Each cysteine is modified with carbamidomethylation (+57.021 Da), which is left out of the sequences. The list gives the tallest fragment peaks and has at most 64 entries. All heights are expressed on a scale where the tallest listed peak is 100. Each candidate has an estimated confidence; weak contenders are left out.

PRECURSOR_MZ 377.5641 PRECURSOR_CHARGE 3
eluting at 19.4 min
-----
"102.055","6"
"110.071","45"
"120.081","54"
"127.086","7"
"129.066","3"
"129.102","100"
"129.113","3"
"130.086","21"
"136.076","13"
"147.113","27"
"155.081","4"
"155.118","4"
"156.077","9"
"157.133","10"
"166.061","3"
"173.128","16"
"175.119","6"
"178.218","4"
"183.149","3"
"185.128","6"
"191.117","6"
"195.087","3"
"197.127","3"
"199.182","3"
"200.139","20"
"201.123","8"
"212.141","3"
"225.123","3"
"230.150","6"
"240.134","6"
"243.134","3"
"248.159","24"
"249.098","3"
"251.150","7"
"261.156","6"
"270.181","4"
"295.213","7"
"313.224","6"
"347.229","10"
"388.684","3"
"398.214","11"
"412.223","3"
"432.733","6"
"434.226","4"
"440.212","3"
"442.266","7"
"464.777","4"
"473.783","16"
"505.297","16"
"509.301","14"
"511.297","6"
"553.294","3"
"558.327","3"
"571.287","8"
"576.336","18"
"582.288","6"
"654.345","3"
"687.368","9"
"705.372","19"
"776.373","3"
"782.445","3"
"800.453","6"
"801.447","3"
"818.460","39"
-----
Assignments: {"102.055": "immonium E", "129.102": "y1-H2O", "130.086": "y1-NH3", "147.113": "y1", "157.133": "a2", "185.128": "b2", "230.150": "y2-H2O", "248.159": "y2", "295.213": "b3-H2O", "313.224": "b3", "347.229": "y3", "442.266": "b9^2", "464.777": "y9-H2O^2", "473.783": "y9^2", "505.297": "y5", "509.301": "y10^2", "558.327": "y6-H2O", "576.336": "y6", "687.368": "y7-H2O", "705.372": "y7", "800.453": "y8-H2O", "801.447": "y8-H2O+i", "818.460": "y8"}
Possible identities:
#1 LAKLEAGTVTK | 0.99
PTMs: none
Molecular formula: C50H91N13O16
Monoisotopic mass: 1129.6707 Da
Precursor mass error: -0.2 ppm
Intensity explained: 54%
Precursor neutral mass: 1129.670 Da
Cleavage: one end was not made by the enzyme
Order not shown by the fragments: G7-T8

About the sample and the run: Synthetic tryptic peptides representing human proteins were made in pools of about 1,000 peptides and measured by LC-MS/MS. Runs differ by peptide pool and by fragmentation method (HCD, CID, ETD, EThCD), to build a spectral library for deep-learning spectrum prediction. Recorded for this sample: run type: standard; material: synthetic tryptic peptide pool. Instrument: Orbitrap Fusion ETD, HCD. The sample consists of synthetic peptides.